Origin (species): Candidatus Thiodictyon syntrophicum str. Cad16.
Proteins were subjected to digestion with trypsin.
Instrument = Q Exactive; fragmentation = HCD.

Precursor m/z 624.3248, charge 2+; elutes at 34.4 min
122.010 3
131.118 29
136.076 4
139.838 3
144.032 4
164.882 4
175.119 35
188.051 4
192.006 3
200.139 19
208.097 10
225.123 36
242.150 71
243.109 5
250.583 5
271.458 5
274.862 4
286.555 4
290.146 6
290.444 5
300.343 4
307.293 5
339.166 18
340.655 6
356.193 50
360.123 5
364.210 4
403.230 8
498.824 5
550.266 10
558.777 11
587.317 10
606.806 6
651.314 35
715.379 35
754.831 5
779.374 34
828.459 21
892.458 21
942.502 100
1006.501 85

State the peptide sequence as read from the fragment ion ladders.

Precursor m/z 624.3248 at 2+ works out to 1246.635 Da neutral mass.

Start at 19.018 (water plus a proton) and follow the y series from the C-terminus:
y1 175.119: +156.101 = R
y2 290.146: +115.027 = D
y3 403.230: +113.084 = L/I
y4 550.266: +147.036 = M(+15.99)
y5 651.314: +101.048 = T
y6 779.374: +128.060 = Q
y7 892.458: +113.084 = L/I
y8 1006.501: +114.043 = N
Subtracting the last y ion from MH+: 241.14 = possibly L/I + Q

The b series is read from the N-terminus and starts from a proton (1.007):
b2 242.150: +241.143 = possibly L/I + Q
b3 356.193: +114.043 = N

So far the sequence reads [241.143]NLQTM(+15.99)LDR, with masses in place of the unread parts. Leu and Ile weigh the same, so both are written L.

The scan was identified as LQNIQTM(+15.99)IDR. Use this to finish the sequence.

LQ accounts for the 241.143 gap (calc. 241.143).
Its calculated mass is 1246.634 Da, and the precursor gives 1246.635.

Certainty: almost certain, 99%
Assignments:
mz,ion
175.119,y1
225.123,b2-17
242.150,b2
243.109,int QN
290.146,y2
339.166,b3-17
356.193,b3
403.230,y3
550.266,y4
558.777,y9-18^2
587.317,y5-64
651.314,y5
715.379,y6-64
779.374,y6
828.459,y7-64
892.458,y7
942.502,y8-64
1006.501,y8